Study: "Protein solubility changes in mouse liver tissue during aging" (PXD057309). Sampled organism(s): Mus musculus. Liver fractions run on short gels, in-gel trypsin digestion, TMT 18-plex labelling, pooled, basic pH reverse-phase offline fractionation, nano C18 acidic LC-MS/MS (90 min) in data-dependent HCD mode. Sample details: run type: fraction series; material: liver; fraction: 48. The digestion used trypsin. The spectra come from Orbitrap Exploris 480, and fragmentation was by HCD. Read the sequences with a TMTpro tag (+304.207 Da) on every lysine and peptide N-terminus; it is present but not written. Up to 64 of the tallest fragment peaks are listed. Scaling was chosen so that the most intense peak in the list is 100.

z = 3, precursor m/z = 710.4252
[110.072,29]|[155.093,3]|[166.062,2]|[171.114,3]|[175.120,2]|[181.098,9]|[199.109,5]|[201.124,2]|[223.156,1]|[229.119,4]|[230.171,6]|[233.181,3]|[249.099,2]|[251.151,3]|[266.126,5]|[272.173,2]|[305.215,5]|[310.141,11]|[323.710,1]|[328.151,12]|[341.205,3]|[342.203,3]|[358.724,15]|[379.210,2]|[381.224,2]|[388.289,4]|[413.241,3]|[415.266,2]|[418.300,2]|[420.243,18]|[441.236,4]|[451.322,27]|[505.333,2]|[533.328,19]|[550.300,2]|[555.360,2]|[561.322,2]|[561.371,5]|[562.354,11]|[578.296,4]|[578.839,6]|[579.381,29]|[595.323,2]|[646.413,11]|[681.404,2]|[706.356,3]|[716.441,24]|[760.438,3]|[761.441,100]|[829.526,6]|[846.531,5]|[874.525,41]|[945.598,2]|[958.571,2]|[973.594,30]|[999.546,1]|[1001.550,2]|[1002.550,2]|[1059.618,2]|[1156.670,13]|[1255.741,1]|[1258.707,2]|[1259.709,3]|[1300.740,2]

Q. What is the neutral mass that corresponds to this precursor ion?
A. Subtract 1.00728 from the m/z and multiply the result by 3: 2128.254 Da.

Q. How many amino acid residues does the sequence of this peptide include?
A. It has 13 residues.

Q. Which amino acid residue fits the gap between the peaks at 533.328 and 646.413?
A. The gap comes to 113.085. The residue that fits is leucine or isoleucine (L/I), residue mass 113.084.

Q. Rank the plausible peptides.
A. DILDIVPTEIHQK
Probability correct: 99%

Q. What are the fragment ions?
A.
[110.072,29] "imm H"|[155.093,3] "?"|[166.062,2] "?"|[171.114,3] "PT-CO internal"|[175.120,2] "?"|[181.098,9] "PT-H2O internal"|[199.109,5] "PT internal"|[201.124,2] "LD-CO internal"|[223.156,1] "IH-CO internal"|[229.119,4] "LD internal"|[230.171,6] "?"|[233.181,3] "?"|[249.099,2] "?"|[251.151,3] "IH internal"|[266.126,5] "HQ internal"|[272.173,2] "?"|[305.215,5] "whole tag"|[310.141,11] "PTE-H2O internal"|[323.710,1] "?"|[328.151,12] "PTE internal"|[341.205,3] "?"|[342.203,3] "ILD internal"|[358.724,15] "y3^2+"|[379.210,2] "IHQ internal"|[381.224,2] "?"|[388.289,4] "?"|[413.241,3] "?"|[415.266,2] "y4^2+"|[418.300,2] "?"|[420.243,18] "b1"|[441.236,4] "PTEI internal"|[451.322,27] "y1"|[505.333,2] "a2"|[533.328,19] "b2"|[550.300,2] "?"|[555.360,2] "?"|[561.322,2] "?"|[561.371,5] "y2-H2O"|[562.354,11] "y2-NH3"|[578.296,4] "PTEIH internal"|[578.839,6] "y7^2+"|[579.381,29] "y2"|[595.323,2] "?"|[646.413,11] "b3"|[681.404,2] "?"|[706.356,3] "PTEIHQ internal"|[716.441,24] "y3"|[760.438,3] "?"|[761.441,100] "b4"|[829.526,6] "y4"|[846.531,5] "a5"|[874.525,41] "b5"|[945.598,2] "a6"|[958.571,2] "y5"|[973.594,30] "b6"|[999.546,1] "?"|[1001.550,2] "?"|[1002.550,2] "?"|[1059.618,2] "y6"|[1156.670,13] "y7"|[1255.741,1] "y8"|[1258.707,2] "?"|[1259.709,3] "?"|[1300.740,2] "b9"

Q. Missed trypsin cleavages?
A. None present.

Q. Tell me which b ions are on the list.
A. b1, b2, b3, b4, b5, b6 and b9.

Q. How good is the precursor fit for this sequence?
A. The error is +7.0 ppm, given a calculated m/z of 710.4202.

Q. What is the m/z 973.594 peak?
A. m/z: 973.594 | Ion: b6 | Description: the first 6 residues (DILDIV), charge 1+